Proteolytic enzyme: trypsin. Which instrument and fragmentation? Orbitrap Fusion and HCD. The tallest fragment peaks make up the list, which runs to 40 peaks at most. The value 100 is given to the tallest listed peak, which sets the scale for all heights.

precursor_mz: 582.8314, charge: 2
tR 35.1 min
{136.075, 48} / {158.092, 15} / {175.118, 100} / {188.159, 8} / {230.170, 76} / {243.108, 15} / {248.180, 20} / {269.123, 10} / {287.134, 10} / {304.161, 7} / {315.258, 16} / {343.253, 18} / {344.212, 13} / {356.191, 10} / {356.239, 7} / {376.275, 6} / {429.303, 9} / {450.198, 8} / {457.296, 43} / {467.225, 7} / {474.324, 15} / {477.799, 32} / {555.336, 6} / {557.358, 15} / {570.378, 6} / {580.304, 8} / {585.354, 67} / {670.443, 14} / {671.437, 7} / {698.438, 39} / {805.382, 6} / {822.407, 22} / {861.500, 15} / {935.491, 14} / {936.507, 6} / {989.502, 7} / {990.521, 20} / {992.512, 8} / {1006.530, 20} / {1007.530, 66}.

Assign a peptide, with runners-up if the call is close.
(tmt)-LNQLYER
Conf.: 0.99

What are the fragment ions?
175.118 is y1 +R | 304.161 is y2 +E | 467.225 is y3 +Y | 580.304 is y4 +L | 822.407 is y6 +NQ | 343.253 is b1 +(tmt)-L | 457.296 is b2 +N | 585.354 is b3 +Q | 698.438 is b4 +L | 861.500 is b5 +Y | 158.092 is y1-NH3 | 287.134 is y2-NH3 | 450.198 is y3-NH3 | 805.382 is y6-NH3 | 315.258 is a1 | 429.303 is a2 | 557.358 is a3 | 670.443 is a4 | 243.108 is int. NQ | 356.191 is int. NQL | 136.075 is imm(Y) | 230.170 is intact tag

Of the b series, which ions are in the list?
b1, b2, b3, b4 and b5.

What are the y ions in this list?
y1, y2, y3, y4 and y6.

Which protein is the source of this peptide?
Pre-mRNA-splicing factor SYF1 (XAB2, Q9HCS7), residues 53 to 59.

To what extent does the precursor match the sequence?
The m/z should be 582.8324 in theory, so the error is -1.6 ppm.